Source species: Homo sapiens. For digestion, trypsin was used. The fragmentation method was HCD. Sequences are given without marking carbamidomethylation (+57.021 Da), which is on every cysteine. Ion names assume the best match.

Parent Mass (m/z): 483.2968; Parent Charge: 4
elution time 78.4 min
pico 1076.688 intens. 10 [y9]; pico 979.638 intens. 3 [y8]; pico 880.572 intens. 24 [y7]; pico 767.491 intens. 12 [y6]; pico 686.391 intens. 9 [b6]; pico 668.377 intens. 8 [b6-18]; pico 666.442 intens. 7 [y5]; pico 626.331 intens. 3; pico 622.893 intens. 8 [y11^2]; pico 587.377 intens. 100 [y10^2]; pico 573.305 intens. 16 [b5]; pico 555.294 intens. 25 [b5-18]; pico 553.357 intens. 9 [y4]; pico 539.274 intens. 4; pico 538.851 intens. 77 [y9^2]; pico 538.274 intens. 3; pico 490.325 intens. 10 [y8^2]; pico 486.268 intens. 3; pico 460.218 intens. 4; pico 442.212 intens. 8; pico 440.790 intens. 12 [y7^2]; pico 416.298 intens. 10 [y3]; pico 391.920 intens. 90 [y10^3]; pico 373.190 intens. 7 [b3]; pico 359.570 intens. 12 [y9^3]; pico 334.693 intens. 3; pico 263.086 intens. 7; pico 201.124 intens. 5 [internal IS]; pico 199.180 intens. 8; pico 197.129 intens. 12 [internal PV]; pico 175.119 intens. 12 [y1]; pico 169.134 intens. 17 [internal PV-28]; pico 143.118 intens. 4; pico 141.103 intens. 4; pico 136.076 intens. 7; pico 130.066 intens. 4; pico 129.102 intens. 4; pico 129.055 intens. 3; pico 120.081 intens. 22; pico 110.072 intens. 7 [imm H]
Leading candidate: QMLISLAPPVLTLHLKR (0.98)
Modifications: none; Calculated monoisotopic mass: 1929.1598 Da; Mass error: -0.9 ppm; Explained intensity: 85%; Protein: Ubiquitin carboxyl-terminal hydrolase 16 (USP16, Q9Y5T5); Position in protein: 683-699; Species: Homo sapiens; Residues the ladder does not order: Q1-L3, I4-S5, L15-K16